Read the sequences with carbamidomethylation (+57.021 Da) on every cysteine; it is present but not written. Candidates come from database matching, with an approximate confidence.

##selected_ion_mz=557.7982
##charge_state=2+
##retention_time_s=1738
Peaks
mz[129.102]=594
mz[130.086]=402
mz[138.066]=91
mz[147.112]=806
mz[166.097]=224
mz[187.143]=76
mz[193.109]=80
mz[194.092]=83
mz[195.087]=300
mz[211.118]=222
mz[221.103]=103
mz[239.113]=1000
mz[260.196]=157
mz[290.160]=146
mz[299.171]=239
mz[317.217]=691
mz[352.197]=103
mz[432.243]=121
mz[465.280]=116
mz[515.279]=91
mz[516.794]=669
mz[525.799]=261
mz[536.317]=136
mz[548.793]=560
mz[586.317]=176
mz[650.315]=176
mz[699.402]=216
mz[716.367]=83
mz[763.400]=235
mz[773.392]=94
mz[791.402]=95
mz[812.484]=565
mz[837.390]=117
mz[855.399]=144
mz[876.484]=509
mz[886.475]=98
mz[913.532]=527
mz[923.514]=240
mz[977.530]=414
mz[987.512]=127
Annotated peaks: {"147.112": "y1", "260.196": "y2", "317.217": "y3", "432.243": "y4", "650.315": "y6", "763.400": "y7", "876.484": "y8", "977.530": "y9", "239.113": "b2", "352.197": "b3", "465.280": "b4", "536.317": "b5", "855.399": "b8", "129.102": "y1-H2O", "130.086": "y1-NH3", "515.279": "y5-CH4SO", "586.317": "y6-CH4SO", "699.402": "y7-CH4SO", "812.484": "y8-CH4SO", "913.532": "y9-CH4SO", "221.103": "b2-H2O", "791.402": "b8-CH4SO", "837.390": "b8-H2O", "211.118": "a2", "525.799": "p-CH4SO++", "548.793": "p-H2O++"}
Proposed peptide: HTLLAM(+15.99)DGIK
Chance of being right: 0.99
Competing matches: none in contention
Modifications: oxidation on M6 | Chemical formula: C48H83N13O15S | Mass error: -3.0 ppm | Cleavages seen: 9 of 9 | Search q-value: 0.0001 | Protein match: Cobalamin binding protein (Ferpe_1994, H9UEU9) | Organism: Fervidobacterium pennivorans

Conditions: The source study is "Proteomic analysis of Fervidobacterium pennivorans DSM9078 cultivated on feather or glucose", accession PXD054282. Material from Fervidobacterium pennivorans DSM 9078 was analysed. Recorded for this sample: strain: DSM 9078; genome: CP003260. The digesting enzyme was trypsin. Note that the instrument was Orbitrap Exploris 480.